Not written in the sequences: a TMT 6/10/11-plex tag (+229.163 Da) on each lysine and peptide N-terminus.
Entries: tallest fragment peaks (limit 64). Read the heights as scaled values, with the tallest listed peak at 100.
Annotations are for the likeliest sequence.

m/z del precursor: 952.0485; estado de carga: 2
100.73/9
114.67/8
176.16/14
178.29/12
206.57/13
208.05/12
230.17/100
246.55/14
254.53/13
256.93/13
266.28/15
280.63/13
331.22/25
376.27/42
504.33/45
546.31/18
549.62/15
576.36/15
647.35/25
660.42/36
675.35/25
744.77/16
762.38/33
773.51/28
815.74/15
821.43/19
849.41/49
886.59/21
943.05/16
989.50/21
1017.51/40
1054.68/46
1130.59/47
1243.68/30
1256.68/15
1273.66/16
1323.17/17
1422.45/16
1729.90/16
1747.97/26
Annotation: 230.17: cleaved tag | 331.22: b1 | 376.27: y1 | 504.33: y2 | 546.31: b3 | 647.35: a4 | 660.42: y4 | 675.35: b4 | 762.38: b5 | 773.51: y5 | 849.41: b6 | 886.59: y6 | 943.05: p-H2O++ | 1017.51: b8 | 1054.68: y8 | 1130.59: b9 | 1243.68: b10
Rank 1: TSQESSPALLGVQK
Assignment confidence: 0.99
Could also be: none found
Chemical formula: C77[13C]8H145N19[15N]2O27; Calculated monoisotopic mass: 1902.0828 Da; Precursor mass error: -0.2 ppm; Matched intensity: 65%; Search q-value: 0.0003; Protein: Ankyrin repeat and KH domain containing 1 (ANKHD1, A0A8C0M8E9); Protein positions: 749-762; Precursor neutral mass: 1902.082 Da

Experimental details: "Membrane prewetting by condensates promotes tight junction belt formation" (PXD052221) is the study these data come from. The sample was obtained from Canis lupus familiaris. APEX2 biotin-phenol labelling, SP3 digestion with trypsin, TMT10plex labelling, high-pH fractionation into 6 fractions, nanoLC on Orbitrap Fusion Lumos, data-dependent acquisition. Sample conditions: strain: MDCK-II. Proteins were digested with trypsin. Instrument = Orbitrap Fusion Lumos.